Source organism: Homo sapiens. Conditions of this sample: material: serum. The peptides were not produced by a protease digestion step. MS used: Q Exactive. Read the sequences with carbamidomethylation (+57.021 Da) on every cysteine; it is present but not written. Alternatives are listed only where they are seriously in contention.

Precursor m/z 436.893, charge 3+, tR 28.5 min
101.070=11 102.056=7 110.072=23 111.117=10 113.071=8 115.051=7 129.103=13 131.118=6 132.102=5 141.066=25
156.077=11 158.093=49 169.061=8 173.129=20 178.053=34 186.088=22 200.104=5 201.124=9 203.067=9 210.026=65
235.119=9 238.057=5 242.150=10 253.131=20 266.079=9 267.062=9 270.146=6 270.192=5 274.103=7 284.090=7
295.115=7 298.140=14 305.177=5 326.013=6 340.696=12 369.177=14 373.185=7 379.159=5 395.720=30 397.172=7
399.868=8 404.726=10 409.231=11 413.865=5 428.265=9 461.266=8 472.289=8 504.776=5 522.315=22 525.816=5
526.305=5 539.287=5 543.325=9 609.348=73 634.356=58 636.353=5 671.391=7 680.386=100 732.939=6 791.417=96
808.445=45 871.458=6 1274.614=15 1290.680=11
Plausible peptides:
* NADSLQASLRPH: 99%
Modified residues: none; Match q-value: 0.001; Protein match: Apolipoprotein A-IV (APOA4, P06727); Residues: 171-182; Organism: Homo sapiens; Neutral mass: 1307.657 Da; Residues the ladder does not order: N1-A2, D3-S4
Peak assignments: 101.07 Imm-Q | 110.07 Imm-H | 156.08 y1 | 158.09 a2 | 169.06 b2-NH3 | 173.13 internal SL-CO | 186.09 b2 | 200.10 internal QA | 201.12 internal SL | 203.07 internal DS | 235.12 y2-H2O | 242.15 internal LQ | 253.13 y2 | 270.19 internal LR | 274.10 internal ADS | 284.09 b3-NH3 | 305.18 y5++ | 340.70 y6++ | 395.72 y7-H2O++ | 404.73 y7++ | 409.23 y3 | 428.27 internal ASLR | 461.27 y8++ | 522.32 y4 | 609.35 y5 | 680.39 y6 | 791.42 y7-NH3 | 808.45 y7